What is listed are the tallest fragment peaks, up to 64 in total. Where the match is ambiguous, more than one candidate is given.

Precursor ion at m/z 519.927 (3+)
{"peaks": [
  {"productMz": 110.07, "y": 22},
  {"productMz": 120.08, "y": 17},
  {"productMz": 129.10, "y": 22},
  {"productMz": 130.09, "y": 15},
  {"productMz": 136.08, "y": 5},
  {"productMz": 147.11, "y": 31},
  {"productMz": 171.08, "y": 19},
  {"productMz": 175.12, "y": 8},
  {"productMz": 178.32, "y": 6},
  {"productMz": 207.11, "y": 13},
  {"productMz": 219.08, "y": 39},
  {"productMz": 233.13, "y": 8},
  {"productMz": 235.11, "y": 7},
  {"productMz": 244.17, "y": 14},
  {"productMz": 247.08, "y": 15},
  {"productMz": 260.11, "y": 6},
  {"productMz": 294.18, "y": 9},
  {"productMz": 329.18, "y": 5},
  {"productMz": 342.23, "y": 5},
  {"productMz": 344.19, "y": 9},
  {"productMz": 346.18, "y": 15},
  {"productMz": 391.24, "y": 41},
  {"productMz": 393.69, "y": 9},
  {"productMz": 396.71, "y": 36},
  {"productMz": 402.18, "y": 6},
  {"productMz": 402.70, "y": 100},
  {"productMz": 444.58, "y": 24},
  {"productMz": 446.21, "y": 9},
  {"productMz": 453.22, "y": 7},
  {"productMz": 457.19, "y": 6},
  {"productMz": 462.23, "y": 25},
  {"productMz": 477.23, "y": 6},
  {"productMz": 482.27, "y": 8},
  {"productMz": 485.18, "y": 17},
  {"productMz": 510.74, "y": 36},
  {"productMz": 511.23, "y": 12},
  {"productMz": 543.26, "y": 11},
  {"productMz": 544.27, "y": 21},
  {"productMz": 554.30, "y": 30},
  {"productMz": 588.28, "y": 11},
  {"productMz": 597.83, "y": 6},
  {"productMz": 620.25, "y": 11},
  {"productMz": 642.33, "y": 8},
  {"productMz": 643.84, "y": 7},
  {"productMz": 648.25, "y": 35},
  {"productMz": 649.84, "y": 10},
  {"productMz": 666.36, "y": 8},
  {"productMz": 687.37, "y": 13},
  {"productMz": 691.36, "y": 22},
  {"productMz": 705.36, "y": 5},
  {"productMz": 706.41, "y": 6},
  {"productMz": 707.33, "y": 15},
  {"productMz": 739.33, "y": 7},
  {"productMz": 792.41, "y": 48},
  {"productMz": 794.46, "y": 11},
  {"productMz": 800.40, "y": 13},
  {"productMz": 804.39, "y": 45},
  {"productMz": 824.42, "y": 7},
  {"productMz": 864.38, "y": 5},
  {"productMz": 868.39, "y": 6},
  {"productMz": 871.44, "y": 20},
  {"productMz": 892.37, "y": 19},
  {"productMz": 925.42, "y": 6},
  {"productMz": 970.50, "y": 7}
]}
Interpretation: MQTNLVASAVSHDGK, confident
PTMs: none; Elemental formula: C64H108N20O23S; Calculated mass: 1556.7617 Da; Share of listed intensity explained: 18%; Backbone bonds with an ion: 7 of 14; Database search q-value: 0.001; Observed mass: 1556.759 Da; Stretches of unproven order: M1-Q2, T3-L5, S8-A9, S11-G14
Identified fragments: imm H = 110.07, y1-H2O = 129.10, y1-NH3 = 130.09, y1 = 147.11, b2 = 260.11, b4-H2O = 457.19, y5 = 543.26, b5 = 588.28, y6 = 642.33, y13^2+ = 649.84, y14-NH3^2+ = 705.36, y8 = 800.40, y9 = 871.44, y10 = 970.50

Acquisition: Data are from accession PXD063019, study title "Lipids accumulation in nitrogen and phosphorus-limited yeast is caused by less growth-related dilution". Species in the dataset: Yarrowia lipolytica and Rhodotorula toruloides. Sample conditions: strain: IFO0880; material: cells; method: label-free data-dependent acquisition, Orbitrap Fusion Lumos. Peptides were generated by digestion with trypsin. Ions fragmented via HCD.